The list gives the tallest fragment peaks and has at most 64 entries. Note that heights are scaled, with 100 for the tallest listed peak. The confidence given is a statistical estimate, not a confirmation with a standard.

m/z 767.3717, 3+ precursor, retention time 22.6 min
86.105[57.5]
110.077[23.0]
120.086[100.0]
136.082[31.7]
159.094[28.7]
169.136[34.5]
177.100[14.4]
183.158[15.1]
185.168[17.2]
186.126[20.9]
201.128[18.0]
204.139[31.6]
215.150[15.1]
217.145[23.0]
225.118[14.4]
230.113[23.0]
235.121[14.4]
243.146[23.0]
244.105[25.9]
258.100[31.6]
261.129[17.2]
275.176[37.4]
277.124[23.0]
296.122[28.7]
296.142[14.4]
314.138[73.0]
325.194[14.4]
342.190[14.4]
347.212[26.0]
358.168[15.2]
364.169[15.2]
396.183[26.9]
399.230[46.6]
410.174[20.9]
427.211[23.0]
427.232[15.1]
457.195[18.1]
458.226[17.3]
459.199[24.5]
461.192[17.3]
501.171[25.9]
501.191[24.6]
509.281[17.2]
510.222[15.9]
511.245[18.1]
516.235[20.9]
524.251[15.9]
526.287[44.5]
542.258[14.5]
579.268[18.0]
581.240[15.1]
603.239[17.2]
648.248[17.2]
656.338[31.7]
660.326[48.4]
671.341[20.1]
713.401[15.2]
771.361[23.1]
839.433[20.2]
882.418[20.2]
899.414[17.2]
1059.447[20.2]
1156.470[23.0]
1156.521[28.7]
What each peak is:
275.176	y3 +AGK
509.281	y5 +SF
656.338	y6 +F
771.361	y7 +D
899.414	y8 +Q
1059.447	y9 +C[+57.0215]
1156.521	y10 +P
342.190	b3 +LMP
671.341	b6 +TDI
Proposed sequence: LMPTDIVLGGFPC[+57.0215]QDFSFAGK
Estimated confidence: 0.90
Mods: carbamidomethylation on C13; Chemical formula: C105H158N24O30S2; Error: -3.7 ppm; Explained intensity: 13%; Bond coverage: 9 of 20; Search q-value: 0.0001; Precursor neutral mass: 2299.093 Da; Order taken from the database: L1-P3, T4-I6, V7-F11, S17-F18, A19-K21

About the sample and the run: Experimental condition: organism: Helicobacter pylori. Enzymatic digestion was performed using trypsin.